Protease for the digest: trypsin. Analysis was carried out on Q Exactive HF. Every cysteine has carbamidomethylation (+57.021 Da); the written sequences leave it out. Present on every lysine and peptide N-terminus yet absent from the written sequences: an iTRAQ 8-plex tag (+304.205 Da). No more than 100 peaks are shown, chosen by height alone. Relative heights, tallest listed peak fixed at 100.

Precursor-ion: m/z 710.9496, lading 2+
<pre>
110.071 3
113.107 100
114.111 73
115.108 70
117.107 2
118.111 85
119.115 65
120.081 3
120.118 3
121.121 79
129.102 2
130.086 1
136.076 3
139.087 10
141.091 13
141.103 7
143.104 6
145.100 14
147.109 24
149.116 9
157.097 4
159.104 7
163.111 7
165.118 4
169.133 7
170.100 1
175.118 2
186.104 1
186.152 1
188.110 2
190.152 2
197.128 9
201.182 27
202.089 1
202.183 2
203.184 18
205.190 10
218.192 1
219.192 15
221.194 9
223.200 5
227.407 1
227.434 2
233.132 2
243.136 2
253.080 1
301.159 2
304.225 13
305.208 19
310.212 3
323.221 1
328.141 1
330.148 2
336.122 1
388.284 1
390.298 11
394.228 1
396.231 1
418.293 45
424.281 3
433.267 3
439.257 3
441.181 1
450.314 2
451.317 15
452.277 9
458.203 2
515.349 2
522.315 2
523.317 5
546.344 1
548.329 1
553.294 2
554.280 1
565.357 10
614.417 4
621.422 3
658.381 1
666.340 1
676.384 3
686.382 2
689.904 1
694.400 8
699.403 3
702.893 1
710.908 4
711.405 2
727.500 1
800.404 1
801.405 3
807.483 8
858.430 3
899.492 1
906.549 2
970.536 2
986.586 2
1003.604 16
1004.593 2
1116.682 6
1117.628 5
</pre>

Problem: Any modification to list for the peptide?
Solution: No modification to report.

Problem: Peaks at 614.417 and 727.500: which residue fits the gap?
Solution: The difference is 113.083, which corresponds to leucine or isoleucine (L/I), residue mass 113.084.

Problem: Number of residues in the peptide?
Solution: 7 residues in total.

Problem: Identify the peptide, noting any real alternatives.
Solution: LPVIENK
Probability correct: 0.99
Lower-ranked matches: nothing close

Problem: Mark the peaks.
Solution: 451.317 [y1] | 565.357 [y2] | 694.400 [y3] | 807.483 [y4] | 906.549 [y5] | 1003.604 [y6] | 418.293 [b1] | 515.349 [b2] | 614.417 [b3] | 727.500 [b4] | 548.329 [y2-NH3] | 676.384 [y3-H2O] | 986.586 [y6-NH3] | 390.298 [a1] | 310.212 [int. PVI] | 553.294 [int. PVIEN] | 113.107 [tag reporter] | 114.111 [tag reporter] | 115.108 [tag reporter] | 117.107 [tag reporter] | 118.111 [tag reporter] | 119.115 [tag reporter] | 120.118 [tag reporter] | 121.121 [tag reporter]
Further peaks fit a co-eluting peptide: FAYDGLK, 2+, precursor 711.41. Ions: 523.317 [b2] | 621.422 [y3] | 686.382 [b3] | 801.405 [b4] | 858.430 [b5]